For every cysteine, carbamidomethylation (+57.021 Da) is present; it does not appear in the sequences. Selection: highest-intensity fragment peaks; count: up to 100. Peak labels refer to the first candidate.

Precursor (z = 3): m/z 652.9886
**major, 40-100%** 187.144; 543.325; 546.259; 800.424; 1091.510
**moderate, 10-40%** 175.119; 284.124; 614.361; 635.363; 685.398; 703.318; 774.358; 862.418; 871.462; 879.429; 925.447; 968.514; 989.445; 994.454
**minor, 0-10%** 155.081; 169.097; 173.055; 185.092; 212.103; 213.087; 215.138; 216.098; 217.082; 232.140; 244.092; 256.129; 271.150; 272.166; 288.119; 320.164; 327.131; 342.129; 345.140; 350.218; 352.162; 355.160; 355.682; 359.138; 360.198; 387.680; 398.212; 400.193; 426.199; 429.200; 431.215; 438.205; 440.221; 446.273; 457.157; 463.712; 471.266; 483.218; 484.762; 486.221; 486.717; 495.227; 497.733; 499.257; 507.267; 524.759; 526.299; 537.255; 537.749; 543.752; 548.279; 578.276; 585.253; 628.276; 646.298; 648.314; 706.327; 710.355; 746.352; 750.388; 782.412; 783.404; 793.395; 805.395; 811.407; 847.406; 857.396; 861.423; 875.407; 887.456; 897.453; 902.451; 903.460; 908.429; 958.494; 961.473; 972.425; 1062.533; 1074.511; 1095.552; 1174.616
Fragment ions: 543.325 is y5; 800.424 is y8; 989.445 is b9; 685.398 is y7; 284.124 is int(PAD); 968.514 is y10; 614.361 is y6; 871.462 is y9; 774.358 is b7; 925.447 is b9-64; 175.119 is y1; 703.318 is b6; 484.762 is y10^2+; 646.298 is b5; 272.166 is y5^2+; 355.160 is int(PADA); 526.299 is y5-17; 875.407 is b8; 857.396 is b8-18; 499.257 is b4; 426.199 is int(PADAA); 429.200 is b8-18^2+; 486.717 is b9-17^2+; 486.221 is b9-18^2+; 471.266 is a4; 352.162 is b6^2+; 446.273 is y4; 387.680 is b7^2+; 972.425 is b9-17; 543.752 is b10^2+; 256.129 is int(PGT); 495.227 is b9^2+; 811.407 is b8-64; 710.355 is b7-64; 783.404 is y8-17; 400.193 is b3; 438.205 is b8^2+; 271.150 is b2; 847.406 is a8; 782.412 is y8-18
Leading candidate: NREVM(+15.99)GATNPADAAPGTIR (prob. 99%)
Modified residues: oxidation on M5
Formula: C79H133N27O29S
Intensity explained: 46%
Bonds covered: 15 of 18
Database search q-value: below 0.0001
Protein match: Nucleoside diphosphate kinase (ndk, Q5LQP4)
Residues: 86-104
Another precursor seems to contribute: TIPDEDKFQGR/2 at m/z 653.32, with 215.138 is b2; 232.140 is y2; 360.198 is y3; 507.267 is y4; 635.363 is y5; 750.388 is y6; 879.429 is y7; 994.454 is y8; 1074.511 is b9; 1091.510 is y9

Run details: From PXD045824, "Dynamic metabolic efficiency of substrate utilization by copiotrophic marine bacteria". The study covers Alteromonas macleodii and Ruegeria pomeroyi DSS-3. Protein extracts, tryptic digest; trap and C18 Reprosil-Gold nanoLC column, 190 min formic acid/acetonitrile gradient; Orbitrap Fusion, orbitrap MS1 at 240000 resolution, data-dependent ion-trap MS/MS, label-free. Protease used: trypsin. Mass spectrometer: Orbitrap Fusion.